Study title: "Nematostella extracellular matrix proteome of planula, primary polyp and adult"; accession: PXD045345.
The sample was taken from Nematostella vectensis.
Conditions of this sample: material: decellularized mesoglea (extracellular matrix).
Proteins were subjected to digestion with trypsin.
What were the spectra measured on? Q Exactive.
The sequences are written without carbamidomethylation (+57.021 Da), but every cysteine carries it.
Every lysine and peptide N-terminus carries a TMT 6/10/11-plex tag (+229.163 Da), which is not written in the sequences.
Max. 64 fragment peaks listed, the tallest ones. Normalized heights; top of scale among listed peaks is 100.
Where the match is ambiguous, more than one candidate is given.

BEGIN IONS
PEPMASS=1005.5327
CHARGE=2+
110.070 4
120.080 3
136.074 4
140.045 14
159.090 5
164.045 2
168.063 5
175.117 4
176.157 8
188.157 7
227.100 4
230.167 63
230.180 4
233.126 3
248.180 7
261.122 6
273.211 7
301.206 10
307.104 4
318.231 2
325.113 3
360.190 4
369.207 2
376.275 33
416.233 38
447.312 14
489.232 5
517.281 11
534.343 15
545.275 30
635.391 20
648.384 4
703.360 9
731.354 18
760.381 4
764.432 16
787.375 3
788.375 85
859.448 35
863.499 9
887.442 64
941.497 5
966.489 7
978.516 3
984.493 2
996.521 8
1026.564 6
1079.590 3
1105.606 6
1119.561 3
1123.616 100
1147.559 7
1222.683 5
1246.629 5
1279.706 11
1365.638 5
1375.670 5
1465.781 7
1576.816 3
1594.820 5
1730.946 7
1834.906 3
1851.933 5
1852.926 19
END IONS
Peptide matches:
- ADEWGVPYVETSAK 0.99
Molecular formula: C86[13C]8H142N18[15N]2O28 | Precursor mass error: -0.2 ppm | Share of listed intensity explained: 84% | Bonds covered: 13 of 13 | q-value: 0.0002
Assigned peaks: 1123.616 y8 | 788.375 b5 | 887.442 b6 | 230.167 whole tag | 416.233 b2 | 859.448 a6 | 376.275 y1 | 545.275 b3 | 635.391 y4 | 731.354 b4 | 764.432 y5 | 534.343 y3 | 447.312 y2 | 1279.706 y10 | 517.281 a3 | 301.206 b1 | 863.499 y6 | 703.360 a4 | 996.521 prec-H2O++ | 966.489 b7-H2O | 1465.781 y11 | 273.211 a1 | 1147.559 b8 | 261.122 int PY | 1105.606 y8-H2O | 1026.564 y7 | 1222.683 y9 | 489.232 int PYVE | 159.090 imm. W | 1246.629 b9 | 1594.820 y12 | 1375.670 b10 | 360.190 int VPY | 136.074 imm. Y | 760.381 a5 | 1576.816 y12-H2O | 233.126 int PY-CO | 1119.561 a8 | 984.493 b7